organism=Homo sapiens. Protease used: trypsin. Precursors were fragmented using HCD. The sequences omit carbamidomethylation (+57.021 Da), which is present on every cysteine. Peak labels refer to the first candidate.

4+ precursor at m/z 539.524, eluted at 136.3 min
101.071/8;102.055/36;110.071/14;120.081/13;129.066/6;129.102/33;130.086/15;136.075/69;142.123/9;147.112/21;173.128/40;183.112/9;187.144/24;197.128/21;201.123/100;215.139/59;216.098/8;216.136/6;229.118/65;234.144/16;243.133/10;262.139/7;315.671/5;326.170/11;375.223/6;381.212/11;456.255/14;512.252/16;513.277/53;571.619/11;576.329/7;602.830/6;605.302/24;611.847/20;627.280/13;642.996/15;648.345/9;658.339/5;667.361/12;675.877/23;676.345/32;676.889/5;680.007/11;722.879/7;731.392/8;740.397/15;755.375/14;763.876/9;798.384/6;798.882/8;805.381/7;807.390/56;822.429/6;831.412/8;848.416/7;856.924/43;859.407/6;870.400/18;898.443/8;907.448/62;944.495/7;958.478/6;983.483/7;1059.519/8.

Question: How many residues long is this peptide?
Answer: 18 residues in total.

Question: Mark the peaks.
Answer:
* 147.112 = y1
* 234.144 = y2
* 381.212 = y3
* 512.252 = y4
* 627.280 = y5
* 755.375 = y6
* 870.400 = y7
* 983.483 = y8
* 763.876 = y12^2
* 807.390 = y13^2
* 856.924 = y14^2
* 571.619 = y14^3
* 907.448 = y15^2
* 605.302 = y15^3
* 642.996 = y16^3
* 229.118 = b2
* 1059.519 = b9
* 822.429 = b14^2
* 129.102 = y1-H2O
* 130.086 = y1-NH3
* 216.136 = y2-H2O
* 798.384 = y13-H2O^2
* 798.882 = y13-NH3^2
* 848.416 = y14-NH3^2
* 898.443 = y15-H2O^2
* 201.123 = a2
* 187.144 = internal IT-CO
* 197.128 = internal IT-H2O
* 215.139 = internal IT
* 243.133 = internal EI
* 102.055 = imm E
* 120.081 = imm F

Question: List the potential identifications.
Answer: VEITVSCRNLLDKDMFSK
Est. probability: 99%

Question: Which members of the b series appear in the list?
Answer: b2, b9 and b14.